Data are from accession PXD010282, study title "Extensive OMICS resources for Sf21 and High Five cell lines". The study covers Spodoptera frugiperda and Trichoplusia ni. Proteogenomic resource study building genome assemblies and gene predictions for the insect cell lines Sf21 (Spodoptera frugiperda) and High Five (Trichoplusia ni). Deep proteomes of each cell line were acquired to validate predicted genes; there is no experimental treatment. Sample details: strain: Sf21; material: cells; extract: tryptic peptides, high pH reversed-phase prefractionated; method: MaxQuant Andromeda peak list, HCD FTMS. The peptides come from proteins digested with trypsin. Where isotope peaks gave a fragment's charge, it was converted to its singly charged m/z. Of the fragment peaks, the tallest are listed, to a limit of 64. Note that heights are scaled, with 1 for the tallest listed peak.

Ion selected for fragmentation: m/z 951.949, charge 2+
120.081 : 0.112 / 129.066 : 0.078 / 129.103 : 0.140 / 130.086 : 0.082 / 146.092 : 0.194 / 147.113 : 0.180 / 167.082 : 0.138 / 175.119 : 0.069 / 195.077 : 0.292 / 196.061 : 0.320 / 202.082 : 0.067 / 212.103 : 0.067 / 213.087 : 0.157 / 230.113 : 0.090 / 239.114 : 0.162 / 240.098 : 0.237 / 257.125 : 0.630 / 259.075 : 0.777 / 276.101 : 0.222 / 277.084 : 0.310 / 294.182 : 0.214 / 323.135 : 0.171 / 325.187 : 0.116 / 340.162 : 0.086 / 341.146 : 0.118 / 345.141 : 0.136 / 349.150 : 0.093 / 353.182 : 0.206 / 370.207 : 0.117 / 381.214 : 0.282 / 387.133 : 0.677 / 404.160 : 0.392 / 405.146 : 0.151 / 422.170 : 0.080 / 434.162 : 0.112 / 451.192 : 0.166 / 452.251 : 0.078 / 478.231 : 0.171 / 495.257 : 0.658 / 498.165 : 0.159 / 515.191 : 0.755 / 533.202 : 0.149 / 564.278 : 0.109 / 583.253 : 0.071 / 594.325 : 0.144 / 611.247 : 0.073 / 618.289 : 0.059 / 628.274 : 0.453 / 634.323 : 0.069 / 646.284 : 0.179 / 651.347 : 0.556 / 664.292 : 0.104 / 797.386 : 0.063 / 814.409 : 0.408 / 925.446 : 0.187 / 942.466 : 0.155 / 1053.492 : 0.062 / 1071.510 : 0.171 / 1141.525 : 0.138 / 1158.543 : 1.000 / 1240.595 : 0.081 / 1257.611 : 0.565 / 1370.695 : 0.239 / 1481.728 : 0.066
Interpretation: EM[Oxidation]QQLVSEQYGVNSFK
Probability: 99%
Also possible: none
Modified residues: oxidation on M2; Elemental formula: C82H127N21O29S; Monoisotopic mass: 1901.8829 Da; Matched intensity: 78%; Bonds covered: 14 of 15; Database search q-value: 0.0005; Measured neutral mass: 1901.883 Da; Order not fixed by the main ion series: E1-M2
Peak identities: y10 at 1158.543, b2-H2O at 259.075, b4-H2O at 515.191, b3-H2O at 387.133, y4 at 495.257, int. QQ at 257.125, y11 at 1257.611, y6 at 651.347, b5-H2O at 628.274, y7 at 814.409, int. M[Oxidation]QQ at 404.160, b2 at 277.084, y3 at 381.214, y12 at 1370.695, int. M[Oxidation]Q at 276.101, y2 at 294.182, y8-NH3 at 925.446, y1 at 147.113, b5 at 646.284, y4-NH3 at 478.231, y9 at 1071.510, b2-CH4SO at 213.087, y8 at 942.466, b3 at 405.146, b4 at 533.202, y5 at 594.325, y1-H2O at 129.103, y10-NH3 at 1141.525, int. SEQ at 345.141, b3-CH4SO at 341.146, int. QQL at 370.207, Imm-F at 120.081, int. QYG at 349.150, y1-NH3 at 130.086, y11-NH3 at 1240.595, y6-NH3 at 634.323, int. NS at 202.082, y13-NH3 at 1481.728, y7-NH3 at 797.386, y9-H2O at 1053.492, a5 at 618.289